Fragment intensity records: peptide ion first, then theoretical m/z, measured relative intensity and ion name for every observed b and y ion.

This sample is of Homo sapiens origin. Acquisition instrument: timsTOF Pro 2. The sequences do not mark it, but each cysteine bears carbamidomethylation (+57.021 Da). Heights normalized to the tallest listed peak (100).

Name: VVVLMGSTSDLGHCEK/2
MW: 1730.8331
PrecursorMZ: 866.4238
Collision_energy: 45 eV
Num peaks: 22
199.14 15 b2
298.21 64 b3
411.30 24 b4
436.19 22 y3
542.34 26 b5
573.24 13 y4
599.36 13 b6
630.27 37 y5
686.39 26 b7
743.35 53 y6
787.44 13 b8
858.38 7 y7
945.41 16 y8
989.50 16 b10
1046.46 17 y9
1102.58 14 b11
1133.49 34 y10
1190.51 100 y11
1296.66 19 b13
1321.55 31 y12
1434.64 12 y13
1533.70 13 y14

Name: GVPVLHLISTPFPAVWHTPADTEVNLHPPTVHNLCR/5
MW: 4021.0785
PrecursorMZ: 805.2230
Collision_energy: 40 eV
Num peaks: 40
350.17 100 y5++
415.27 42 b8++
448.23 29 y3
466.30 18 b5
498.76 65 y8++
509.31 39 b10++
547.28 69 y9++
557.83 29 b11++
562.28 17 y4
603.36 25 b6
615.81 39 y10++
631.37 45 b12++
672.35 36 y11++
699.34 50 y5
716.45 27 b7
729.38 41 y12++
778.91 24 y13++
798.40 31 y6
829.53 19 b8
893.95 32 y15++
899.45 20 y7
916.56 22 b9
926.52 34 b17++
951.47 20 y16++
986.99 20 y17++
996.50 26 y8
1017.61 8 b10
1035.51 38 y18++
1061.09 33 b20++
1086.04 30 y19++
1093.56 53 y9
1154.57 35 y20++
1230.62 4 y10
1233.64 23 b23++
1247.61 29 y21++
1261.73 23 b12
1332.66 15 y23++
1340.20 34 b25++
1396.74 19 b26++
1429.82 31 b14

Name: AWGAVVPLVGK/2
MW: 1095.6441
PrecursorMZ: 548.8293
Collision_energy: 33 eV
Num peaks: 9
258.12 73 b2
416.29 35 y4
485.25 35 b5
513.34 52 y5
584.32 64 b6
612.41 26 y6
711.48 36 y7
782.51 54 y8
839.53 100 y9

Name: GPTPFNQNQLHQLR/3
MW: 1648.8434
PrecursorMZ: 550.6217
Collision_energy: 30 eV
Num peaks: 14
397.74 46 y6++
416.26 36 y3
500.25 39 b5
518.79 73 y8++
553.32 37 y4
575.81 100 y9++
649.34 52 y10++
666.40 42 y5
697.87 46 y11++
794.46 43 y6
856.39 37 b8
908.51 32 y7
1036.56 16 y8
1150.61 23 y9

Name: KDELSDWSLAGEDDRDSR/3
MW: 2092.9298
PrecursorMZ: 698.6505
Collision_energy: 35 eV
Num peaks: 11
262.15 81 y2
373.17 46 b3
688.31 86 b6
703.82 95 y12++
761.33 51 y13++
804.85 92 y14++
861.39 100 y15++
916.90 88 b16++
949.40 46 y8
961.43 33 b8
983.42 99 y17++

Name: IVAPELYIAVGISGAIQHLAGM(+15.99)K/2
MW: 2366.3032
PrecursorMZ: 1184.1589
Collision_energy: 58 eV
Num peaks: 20
284.20 85 b3
351.17 100 y3
510.29 38 b5
623.38 74 b6
672.35 48 y6
786.44 61 b7
800.41 52 y7
899.52 38 b8
913.49 41 y8
970.56 21 b9
984.53 35 y9
1041.55 35 y10
1069.63 30 b10
1126.65 30 b11
1128.58 26 y11
1239.73 60 b12
1241.67 30 y12
1298.69 38 y13
1397.76 32 y14
1581.88 26 y16